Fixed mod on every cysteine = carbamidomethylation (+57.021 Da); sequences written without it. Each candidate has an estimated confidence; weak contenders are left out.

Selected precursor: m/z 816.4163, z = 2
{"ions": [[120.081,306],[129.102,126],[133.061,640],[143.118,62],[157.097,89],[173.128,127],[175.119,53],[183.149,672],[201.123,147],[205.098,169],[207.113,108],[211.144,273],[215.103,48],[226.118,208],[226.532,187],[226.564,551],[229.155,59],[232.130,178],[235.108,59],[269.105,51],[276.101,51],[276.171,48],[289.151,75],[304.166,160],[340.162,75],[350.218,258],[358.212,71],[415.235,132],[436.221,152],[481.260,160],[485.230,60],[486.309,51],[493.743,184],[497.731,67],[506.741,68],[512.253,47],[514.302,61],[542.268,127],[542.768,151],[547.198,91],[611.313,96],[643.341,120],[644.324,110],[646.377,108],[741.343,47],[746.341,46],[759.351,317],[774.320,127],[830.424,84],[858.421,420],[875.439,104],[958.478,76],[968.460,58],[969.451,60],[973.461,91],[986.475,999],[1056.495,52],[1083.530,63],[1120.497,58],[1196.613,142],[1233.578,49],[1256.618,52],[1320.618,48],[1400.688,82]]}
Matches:
1. LVHMYDVQPIFGVN (prob. 99%)
Modifications: none
Molecular formula: C76H114N18O20S
Calculated mass: 1630.8177 Da
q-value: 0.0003
From protein: 4Fe-4S dicluster domain-containing protein (CBS1_09600, A0ABX5QU33)
Organism: Fervidobacterium changbaicum
Specificity: one end was not made by the enzyme
Peak identities: 120.081 (imm(F)), 129.102 (int GV-CO), 133.061 (y1), 157.097 (int GV), 183.149 (int PI-CO), 205.098 (int FG), 211.144 (int PI), 215.103 (y2-NH3), 226.118 (int QP), 232.130 (y2), 269.105 (int HM), 289.151 (y3), 304.166 (int FGV), 350.218 (b3), 358.212 (int PIF), 415.235 (int PIFG), 436.221 (y4), 481.260 (b4), 485.230 (b8-NH3²⁺), 493.743 (b8²⁺), 514.302 (int PIFGV), 542.268 (b9²⁺), 542.768 (b9²⁺ isotope), 547.198 (int HMYD), 644.324 (b5), 741.343 (b6-H2O), 759.351 (b6), 830.424 (a7), 858.421 (b7), 958.478 (a8), 968.460 (b8-H2O), 969.451 (b8-NH3), 986.475 (b8), 1083.530 (b9), 1196.613 (b10)

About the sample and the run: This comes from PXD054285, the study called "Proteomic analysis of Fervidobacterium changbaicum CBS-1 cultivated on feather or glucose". Sample: Fervidobacterium changbaicum. The sample: strain: CBS-1; genome: CP026721. Digestion of the proteins employed trypsin. The peptides were measured on Orbitrap Exploris 480.